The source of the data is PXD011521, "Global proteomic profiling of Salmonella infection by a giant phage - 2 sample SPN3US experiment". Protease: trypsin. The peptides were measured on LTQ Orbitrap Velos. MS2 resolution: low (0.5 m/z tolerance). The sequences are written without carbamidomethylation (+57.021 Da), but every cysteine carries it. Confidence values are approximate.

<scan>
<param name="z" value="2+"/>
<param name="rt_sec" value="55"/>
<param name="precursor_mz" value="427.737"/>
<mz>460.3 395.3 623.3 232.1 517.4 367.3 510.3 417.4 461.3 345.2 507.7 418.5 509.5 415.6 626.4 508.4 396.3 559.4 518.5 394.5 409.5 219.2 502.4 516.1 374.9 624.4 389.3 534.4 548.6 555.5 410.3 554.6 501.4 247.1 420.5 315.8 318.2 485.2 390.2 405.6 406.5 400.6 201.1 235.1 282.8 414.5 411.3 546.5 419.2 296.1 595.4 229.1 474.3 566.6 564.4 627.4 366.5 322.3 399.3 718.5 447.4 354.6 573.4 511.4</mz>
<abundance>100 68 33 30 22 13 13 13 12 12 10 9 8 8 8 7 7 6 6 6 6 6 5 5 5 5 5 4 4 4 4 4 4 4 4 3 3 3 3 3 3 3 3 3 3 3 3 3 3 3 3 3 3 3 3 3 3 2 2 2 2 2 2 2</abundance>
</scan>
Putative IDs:
  (pyro)-QLAVDIGR | high, 95%
PTMs: cyclisation to pyroglutamate on the N-terminus
Backbone bonds with an ion: 4 of 7
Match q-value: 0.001
Measured neutral mass: 853.459 Da
Order not shown by the fragments: Q1-A3, G7-R8
Fragment matches: y2 at 232.1; y3 at 345.2; y4 at 460.3; y5 at 559.4; b3 at 296.1; b4 at 395.3; b5 at 510.3; b6 at 623.3; b4 iso1 at 396.3; y4 iso1 at 461.3; b5 iso1 at 511.4; b6 iso1 at 624.4